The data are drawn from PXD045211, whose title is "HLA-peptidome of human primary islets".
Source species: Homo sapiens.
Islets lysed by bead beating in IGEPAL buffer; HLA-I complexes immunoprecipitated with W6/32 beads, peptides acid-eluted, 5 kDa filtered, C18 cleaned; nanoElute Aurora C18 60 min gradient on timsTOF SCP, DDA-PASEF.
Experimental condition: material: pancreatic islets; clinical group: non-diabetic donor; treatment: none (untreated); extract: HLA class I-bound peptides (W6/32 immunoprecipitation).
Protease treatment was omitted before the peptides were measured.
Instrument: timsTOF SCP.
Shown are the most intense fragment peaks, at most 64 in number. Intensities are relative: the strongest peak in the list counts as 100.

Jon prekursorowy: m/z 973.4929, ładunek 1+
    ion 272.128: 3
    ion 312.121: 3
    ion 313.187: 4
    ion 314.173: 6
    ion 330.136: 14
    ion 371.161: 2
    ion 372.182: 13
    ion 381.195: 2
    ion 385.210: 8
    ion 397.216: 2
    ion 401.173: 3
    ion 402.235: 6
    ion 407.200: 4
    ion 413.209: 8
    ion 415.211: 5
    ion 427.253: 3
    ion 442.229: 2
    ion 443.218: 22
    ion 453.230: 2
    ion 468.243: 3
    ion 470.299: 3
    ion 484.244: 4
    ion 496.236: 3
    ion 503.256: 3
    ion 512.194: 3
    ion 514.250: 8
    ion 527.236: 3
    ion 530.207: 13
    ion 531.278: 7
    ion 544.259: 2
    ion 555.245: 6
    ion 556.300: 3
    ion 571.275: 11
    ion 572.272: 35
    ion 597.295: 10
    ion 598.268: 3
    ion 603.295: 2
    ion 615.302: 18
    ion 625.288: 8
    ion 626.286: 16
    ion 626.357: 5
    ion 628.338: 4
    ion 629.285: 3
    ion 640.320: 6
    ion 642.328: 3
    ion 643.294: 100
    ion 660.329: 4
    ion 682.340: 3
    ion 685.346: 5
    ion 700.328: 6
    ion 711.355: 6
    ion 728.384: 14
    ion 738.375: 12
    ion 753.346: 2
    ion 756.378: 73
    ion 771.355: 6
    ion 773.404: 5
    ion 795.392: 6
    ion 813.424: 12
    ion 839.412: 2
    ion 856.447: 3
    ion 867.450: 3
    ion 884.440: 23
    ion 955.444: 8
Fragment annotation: 402.235: y(4), 531.278: y(5), 660.329: y(6), 773.404: y(7), 314.173: b(3), 443.218: b(4), 643.294: b(6), 756.378: b(7), 884.440: b(8), 313.187: y(3)-18, 385.210: y(4)-17, 514.250: y(5)-17, 625.288: b(6)-18, 738.375: b(7)-18, 615.302: a(6), 728.384: a(7), 856.447: a(8), 312.121: internal EEA-18, 330.136: internal EEA, 372.182: internal EIE, 442.229: internal EALQ
Proposed sequence: AEIEEALQA (90%); EALEAELQA (5%)
Different peptides fit this precursor.
Modifications: none
Chemical formula: C41H68N10O17
Calculated monoisotopic mass: 972.4764 Da
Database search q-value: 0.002
Protein match: Modulator of apoptosis 1 (MOAP1, Q96BY2)
Location: 33-41
Neutral mass: 972.486 Da